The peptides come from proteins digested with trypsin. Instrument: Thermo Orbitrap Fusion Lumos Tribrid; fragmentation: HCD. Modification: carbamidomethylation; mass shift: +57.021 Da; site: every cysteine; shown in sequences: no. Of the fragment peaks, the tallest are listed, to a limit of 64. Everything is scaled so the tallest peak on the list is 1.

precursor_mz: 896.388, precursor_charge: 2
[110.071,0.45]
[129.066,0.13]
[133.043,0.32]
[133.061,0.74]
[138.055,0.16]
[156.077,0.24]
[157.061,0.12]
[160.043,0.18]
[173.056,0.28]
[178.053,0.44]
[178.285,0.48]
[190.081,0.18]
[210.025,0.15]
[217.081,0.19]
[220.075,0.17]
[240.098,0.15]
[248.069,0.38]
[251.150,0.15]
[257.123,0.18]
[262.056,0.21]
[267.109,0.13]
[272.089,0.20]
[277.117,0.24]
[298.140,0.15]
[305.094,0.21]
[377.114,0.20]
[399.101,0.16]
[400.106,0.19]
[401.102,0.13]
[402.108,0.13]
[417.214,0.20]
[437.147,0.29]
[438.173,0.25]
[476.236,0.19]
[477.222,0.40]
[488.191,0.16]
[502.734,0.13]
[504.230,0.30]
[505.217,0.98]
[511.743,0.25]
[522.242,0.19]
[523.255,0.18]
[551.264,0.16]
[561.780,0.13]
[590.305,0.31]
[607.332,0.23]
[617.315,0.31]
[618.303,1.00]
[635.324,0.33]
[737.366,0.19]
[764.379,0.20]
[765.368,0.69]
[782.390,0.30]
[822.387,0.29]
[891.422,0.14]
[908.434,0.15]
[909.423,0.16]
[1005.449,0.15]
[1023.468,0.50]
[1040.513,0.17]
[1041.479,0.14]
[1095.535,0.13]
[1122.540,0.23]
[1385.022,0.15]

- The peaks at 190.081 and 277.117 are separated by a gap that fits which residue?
  Observed 87.036, residue mass 87.032, matched to serine (S).

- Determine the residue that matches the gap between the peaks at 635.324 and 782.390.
  The gap amounts to 147.066; the matching residue is phenylalanine (F) at residue mass 147.068.

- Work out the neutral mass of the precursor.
  1790.761 Da [(m/z − 1.00728) × 2].

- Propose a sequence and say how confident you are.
  QQQHLFGSNVTDCSGN
Confidence: near certain, 99%
Alternative assignments: none in contention

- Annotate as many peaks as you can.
  immonium H (110.071), immonium C(cam) (133.043), y_1 (133.061), y_2-NH3 (173.056), y_2 (190.081), int TD (217.081), int CS-CO (220.075), b_2-NH3 (240.098), int CS (248.069), int HL (251.150), b_2 (257.123), y_3 (277.117), int TDC (377.114), y_4 (437.147), b_4-H2O (504.230), b_4-NH3 (505.217), b_9-H2O^2 (511.743), b_4 (522.242), b_10-NH3^2 (561.780), a_5 (607.332), b_5-H2O (617.315), b_5-NH3 (618.303), b_5 (635.324), b_6-H2O (764.379), b_6-NH3 (765.368), b_6 (782.390), b_7-NH3 (822.387), b_8-H2O (908.434), b_8-NH3 (909.423), b_9-NH3 (1023.468), b_10-NH3 (1122.540)

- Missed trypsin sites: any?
  No, none.